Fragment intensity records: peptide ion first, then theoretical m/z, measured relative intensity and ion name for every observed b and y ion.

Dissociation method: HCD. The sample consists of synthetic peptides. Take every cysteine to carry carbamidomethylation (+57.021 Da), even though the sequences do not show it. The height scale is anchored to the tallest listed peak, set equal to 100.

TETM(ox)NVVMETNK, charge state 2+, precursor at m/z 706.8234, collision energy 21
231.098 26 b2
261.156 8 y2
332.145 11 b3
362.203 21 y3
479.181 5 b4
491.246 21 y4
591.778 100 y10²⁺
593.224 5 b5
622.286 42 y5
656.300 5 y11²⁺
692.292 24 b6
721.355 63 y6
791.360 16 b7
820.423 11 y7
922.401 8 b8
934.466 21 y8
1051.443 11 b9
1081.502 11 y9
1152.491 5 b10
1182.549 26 y10

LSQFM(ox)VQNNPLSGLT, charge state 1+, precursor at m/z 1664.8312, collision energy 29
329.182 6 b3
476.250 8 b4
587.340 70 y6
623.286 35 b5
701.383 16 y7
722.354 50 b6
815.426 9 y8
850.413 40 b7
943.484 25 y9
964.456 39 b8
1042.553 8 y10
1078.499 100 b9
1175.551 9 b10
1189.588 5 y11
1288.635 19 b11
1336.657 4 y12
1375.667 18 b12
1432.689 8 b13
1464.715 7 y13
1545.773 16 b14

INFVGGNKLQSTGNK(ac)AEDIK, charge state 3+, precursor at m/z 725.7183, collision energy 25
147.113 2 y1
228.134 30 b2
260.197 6 y2
375.203 26 b3
474.271 6 b4
504.266 2 y4
509.264 2 y9²⁺
552.780 1 y10²⁺
575.304 3 y5
745.409 2 y6
794.420 1 y14²⁺
822.931 8 y15²⁺
851.442 100 y16²⁺
859.452 2 y7
900.966 52 b17²⁺
916.473 8 y8
943.536 3 b9
958.479 3 b18²⁺
974.510 66 y18²⁺
1017.521 4 y9
1031.532 16 y19²⁺
1071.595 2 b10
1104.553 8 y10
1232.612 4 y11
1345.696 2 y12

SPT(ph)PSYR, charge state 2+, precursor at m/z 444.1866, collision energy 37
175.119 22 y1
185.092 22 b2
261.637 21 y4²⁺
338.182 10 y2
366.106 6 b3
400.671 2 y6²⁺
425.214 28 y3
522.267 100 y4

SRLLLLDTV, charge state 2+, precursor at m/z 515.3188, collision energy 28
118.086 20 y1
219.134 41 y2
244.140 3 b2
292.200 2 b5²⁺
334.161 5 y3
348.742 3 b6²⁺
357.224 2 b3
406.255 4 b7²⁺
447.245 1 y4
456.779 14 b8²⁺
470.309 19 b4
560.329 1 y5
583.393 59 b5
696.477 70 b6
811.504 100 b7
912.551 36 b8

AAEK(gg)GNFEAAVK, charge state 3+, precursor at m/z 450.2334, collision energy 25
143.081 60 b2
147.113 39 y1
246.181 28 y2
257.635 6 b4²⁺
272.124 16 b3
317.218 22 y3
332.687 27 y6²⁺
343.167 8 b6²⁺
388.255 100 y4
514.262 8 b4
517.298 90 y5
539.288 43 y9²⁺
571.283 9 b5
603.809 35 y10²⁺
639.328 36 y11²⁺
664.366 67 y6
685.326 19 b6
778.409 8 y7
832.395 10 b7
835.431 51 y8

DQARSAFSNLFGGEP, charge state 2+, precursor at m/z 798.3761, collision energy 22
116.071 31 y1
244.093 14 b2
245.113 3 y2
302.135 2 y3
315.130 1 b3
359.156 11 y4
471.231 3 b4
489.225 4 b9²⁺
506.225 9 y5
545.767 21 b10²⁺
558.263 2 b5
619.309 27 y6
629.300 8 b6
647.812 12 b12²⁺
676.323 25 b13²⁺
676.833 13 y13²⁺
733.352 1 y7
740.844 100 b14²⁺
776.369 15 b7
820.384 3 y8
863.401 6 b8
967.452 1 y9
977.444 8 b9
1090.528 32 b10
1237.596 25 b11
1294.617 5 b12
1351.639 6 b13
1352.659 4 y13
1480.682 20 b14

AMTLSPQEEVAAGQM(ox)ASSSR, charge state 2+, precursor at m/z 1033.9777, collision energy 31
175.119 20 y1
203.085 35 b2
262.151 8 y2
304.133 67 b3
349.183 8 y3
417.217 9 b4
436.215 16 y4
504.249 14 b5
507.252 11 y5
654.288 18 y6
733.831 7 y14²⁺
782.346 78 y7
825.873 7 y16²⁺
839.368 70 y8
910.405 72 y9
981.442 89 y10
1080.510 43 y11
1209.553 31 y12
1338.595 32 y13
1466.654 20 y14
1563.707 100 y15
1650.739 25 y16

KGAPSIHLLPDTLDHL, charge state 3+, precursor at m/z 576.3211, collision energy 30
132.102 3 y1
186.124 2 b2
257.161 3 b3
269.161 19 y2
346.198 100 b7²⁺
384.188 9 y3
402.740 90 b8²⁺
405.703 30 y7²⁺
459.282 44 b9²⁺
462.245 6 y8²⁺
497.272 2 y4
554.330 25 b6
565.322 3 b11²⁺
587.317 8 y10²⁺
598.320 10 y5
615.846 2 b12²⁺
691.389 25 b7
713.346 6 y6
729.901 11 b14²⁺
735.901 10 y13²⁺
771.420 3 y14²⁺
798.431 1 b15²⁺
799.930 24 y15²⁺
804.473 11 b8
810.399 91 y7
917.557 11 b9
923.483 18 y8
1036.567 8 y9
1173.626 2 y10

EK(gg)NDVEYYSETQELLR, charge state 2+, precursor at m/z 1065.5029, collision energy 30
175.119 19 y1
288.203 10 y2
372.188 32 b2
401.287 16 y3
486.231 20 b3
530.330 13 y4
601.258 11 b4
658.388 12 y5
700.326 15 b5
759.436 34 y6
829.369 11 b6
888.479 23 y7
975.511 100 y8
992.432 9 b7
1000.982 4 y15²⁺
1138.574 98 y9
1155.495 7 b8
1301.637 95 y10
1430.680 96 y11
1529.748 27 y12
1644.775 17 y13
1758.818 28 y14

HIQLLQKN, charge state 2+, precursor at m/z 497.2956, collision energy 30
133.061 25 y1
251.150 94 b2
261.156 61 y2
303.192 8 b5²⁺
379.209 37 b3
389.214 15 y3
492.293 84 b4
502.298 13 y4
605.377 80 b5
615.382 11 y5
733.436 100 b6
743.441 49 y6
856.525 25 y7
861.531 12 b7